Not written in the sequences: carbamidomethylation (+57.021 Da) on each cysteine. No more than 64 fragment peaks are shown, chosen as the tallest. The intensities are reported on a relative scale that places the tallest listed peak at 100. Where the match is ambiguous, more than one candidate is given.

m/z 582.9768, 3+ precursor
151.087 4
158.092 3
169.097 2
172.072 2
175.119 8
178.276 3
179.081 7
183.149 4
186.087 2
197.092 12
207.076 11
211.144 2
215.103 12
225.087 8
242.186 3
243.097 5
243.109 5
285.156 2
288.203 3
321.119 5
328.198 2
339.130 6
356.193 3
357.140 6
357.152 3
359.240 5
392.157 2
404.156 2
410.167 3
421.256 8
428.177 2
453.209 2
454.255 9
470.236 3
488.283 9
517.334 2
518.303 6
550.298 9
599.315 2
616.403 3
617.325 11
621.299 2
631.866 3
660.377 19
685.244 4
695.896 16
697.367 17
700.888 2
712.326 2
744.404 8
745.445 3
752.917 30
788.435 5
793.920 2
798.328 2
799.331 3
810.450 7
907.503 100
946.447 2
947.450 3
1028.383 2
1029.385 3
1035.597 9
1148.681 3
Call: [Acetyl]-EANAGNLKPLFEFVR, probability 75% or anything else, probability 25%
Observed mass: 1745.909 Da
Labelled peaks: 175.119 = y1, 421.256 = y3, 550.298 = y4, 697.367 = y5, 810.450 = y6, 907.503 = y7, 454.255 = y7++, 1035.597 = y8, 518.303 = y8++, 1148.681 = y9, 631.866 = y10++, 660.377 = y11++, 695.896 = y12++, 752.917 = y13++, 788.435 = y14++, 243.097 = b2, 357.140 = b3, 428.177 = b4, 712.326 = b7, 599.315 = b11++, 158.092 = y1-NH3, 744.404 = y13-NH3++, 225.087 = b2-H2O, 339.130 = b3-H2O, 410.167 = b4-H2O, 215.103 = a2, 172.072 = internal GN, 183.149 = internal PL-CO, 186.087 = internal AN, 211.144 = internal PL, 242.186 = internal LK, 243.109 = internal NAG, 285.156 = internal GNL, 356.193 = internal AGNL, 357.152 = internal NAGN

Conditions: For digestion, trypsin was used. Instrument: Orbitrap Fusion Lumos.